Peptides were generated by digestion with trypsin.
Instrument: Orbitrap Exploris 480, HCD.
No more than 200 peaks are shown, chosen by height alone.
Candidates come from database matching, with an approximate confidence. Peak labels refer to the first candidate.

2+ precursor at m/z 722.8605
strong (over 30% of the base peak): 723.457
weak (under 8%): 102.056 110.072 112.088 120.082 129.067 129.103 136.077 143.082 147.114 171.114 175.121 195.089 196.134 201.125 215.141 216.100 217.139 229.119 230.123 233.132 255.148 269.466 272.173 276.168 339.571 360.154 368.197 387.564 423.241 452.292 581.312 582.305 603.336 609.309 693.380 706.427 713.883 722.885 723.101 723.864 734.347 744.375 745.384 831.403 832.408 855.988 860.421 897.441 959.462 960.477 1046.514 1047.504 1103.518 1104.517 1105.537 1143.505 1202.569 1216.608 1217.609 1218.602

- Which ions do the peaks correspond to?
  175.12 = y1 +R, 276.17 = y2 +T, 423.24 = y3 +F, 581.31 = y5 +SA, 744.38 = y6 +Y, 831.40 = y7 +S, 959.46 = y8 +Q, 1046.51 = y9 +S, 1103.52 = y10 +G, 1216.61 = y11 +L, 229.12 = b2 +VE, 201.13 = a2, 171.11 = internal LG, 216.10 = internal SQ, 360.15 = internal GSQS, 102.06 = imm E, 112.09 = imm R-17, 120.08 = imm F, 136.08 = imm Y, 230.12 = b2 13C, 745.38 = y6 13C, 832.41 = y7 13C, 1104.52 = y10 13C, 1217.61 = y11 13C, 1218.60 = y11 13C2

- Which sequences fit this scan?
  VELGSQSYSAFTR
Chance of being right: 0.99

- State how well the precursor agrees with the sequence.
  Referenced to the computed m/z of 722.8570, the error is +4.9 ppm.